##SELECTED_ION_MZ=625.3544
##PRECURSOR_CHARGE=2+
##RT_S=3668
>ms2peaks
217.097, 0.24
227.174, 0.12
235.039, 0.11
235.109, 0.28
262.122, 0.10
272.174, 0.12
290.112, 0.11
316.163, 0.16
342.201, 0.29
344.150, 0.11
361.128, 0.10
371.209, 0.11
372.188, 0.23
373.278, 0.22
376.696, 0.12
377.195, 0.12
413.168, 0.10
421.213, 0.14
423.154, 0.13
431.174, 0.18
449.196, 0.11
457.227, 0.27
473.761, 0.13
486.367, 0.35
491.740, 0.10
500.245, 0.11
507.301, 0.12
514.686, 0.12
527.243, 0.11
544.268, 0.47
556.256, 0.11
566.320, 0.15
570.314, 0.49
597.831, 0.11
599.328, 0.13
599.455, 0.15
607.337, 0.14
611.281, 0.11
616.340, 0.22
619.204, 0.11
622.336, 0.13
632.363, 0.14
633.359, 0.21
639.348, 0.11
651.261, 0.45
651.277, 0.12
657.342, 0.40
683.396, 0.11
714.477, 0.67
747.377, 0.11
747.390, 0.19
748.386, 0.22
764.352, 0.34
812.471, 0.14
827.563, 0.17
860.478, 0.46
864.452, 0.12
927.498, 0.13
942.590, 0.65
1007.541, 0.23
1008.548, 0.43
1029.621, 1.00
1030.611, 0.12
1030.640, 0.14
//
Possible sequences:
1. [Carbamidomethyl]-YSDIDIILLK | good, 90%
PTMs: carbamidomethylation on the N-terminus | Calculated mass: 1248.6966 Da | Error: -1.8 ppm | Bonds covered: 7 of 9 | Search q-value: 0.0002 | Species: Homo sapiens | Stretches of unproven order: L8-K10
Peak identities: 373.278 (y_3); 486.367 (y_4); 599.455 (y_5); 714.477 (y_6); 827.563 (y_7); 942.590 (y_8); 1029.621 (y_9); 423.154 (b_3); 651.261 (b_5); 764.352 (b_6); 290.112 (b_2-H2O); 342.201 (int(IDI)); 457.227 (int(DIDI))

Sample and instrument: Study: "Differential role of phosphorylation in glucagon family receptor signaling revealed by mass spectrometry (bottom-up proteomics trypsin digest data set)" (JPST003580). Sample from Homo sapiens. Conditions of this sample: strain: FreeStyle 293-F; material: cells; treatment: vehicle (DMSO); time: 10 min. The digesting enzyme was trypsin.